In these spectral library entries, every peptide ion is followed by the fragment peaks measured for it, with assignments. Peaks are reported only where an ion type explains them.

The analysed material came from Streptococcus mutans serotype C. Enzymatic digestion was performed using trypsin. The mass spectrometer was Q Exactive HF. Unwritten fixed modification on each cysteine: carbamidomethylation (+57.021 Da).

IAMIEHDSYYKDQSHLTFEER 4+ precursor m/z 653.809
185.128=35 = b2, 304.161=78 = y2, 316.167=24 = b3, 565.262=20 = y9-17(2+), 580.265=23 = y4,
681.319=100 = y5, 794.399=77 = y6, 810.370=24 = b7, 931.443=27 = y7, 959.423=24 = y15(2+),
1018.488=22 = y8, 1261.564=21 = y10
ID confidence: 99%